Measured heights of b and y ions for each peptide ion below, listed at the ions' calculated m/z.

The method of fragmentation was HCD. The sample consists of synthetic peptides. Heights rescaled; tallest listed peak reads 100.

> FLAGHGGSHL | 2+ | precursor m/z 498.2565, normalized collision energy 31
{132.102, 7} (y1)
{261.160, 47} (b2)
{269.161, 13} (y2)
{304.151, 22} (y6++)
{332.197, 5} (b3)
{332.662, 21} (y7++)
{356.193, 2} (y3)
{368.180, 65} (y8++)
{413.214, 7} (y4)
{424.722, 32} (y9++)
{432.709, 13} (b9++)
{470.236, 38} (y5)
{526.277, 7} (b5)
{607.295, 21} (y6)
{664.316, 36} (y7)
{727.352, 7} (b8)
{735.353, 100} (y8)
{848.437, 9} (y9)
{864.411, 5} (b9)

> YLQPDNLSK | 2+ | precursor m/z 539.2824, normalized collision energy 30
{147.113, 8} (y1)
{234.145, 8} (y2)
{277.155, 23} (b2)
{337.179, 1} (y6++)
{347.229, 3} (y3)
{401.209, 1} (y7++)
{405.213, 9} (b3)
{461.272, 9} (y4)
{576.299, 4} (y5)
{673.352, 100} (y6)
{801.410, 15} (y7)
{914.494, 5} (y8)

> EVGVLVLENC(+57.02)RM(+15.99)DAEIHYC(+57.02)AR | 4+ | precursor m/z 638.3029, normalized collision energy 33
{175.119, 35} (y1)
{229.118, 30} (b2)
{286.140, 37} (b3)
{353.658, 72} (y5++)
{385.208, 12} (b4)
{406.187, 26} (y3)
{410.200, 39} (y6++)
{510.240, 27} (y8++)
{569.250, 99} (y4)
{571.241, 9} (y13+++)
{651.950, 63} (y15+++)
{684.973, 44} (y16+++)
{706.309, 97} (y5)
{722.668, 29} (y17+++)
{819.393, 42} (y6)
{920.880, 59} (y14++)
{948.436, 18} (y7)
{977.422, 100} (y15++)
{1019.473, 20} (y8)
{1026.956, 26} (y16++)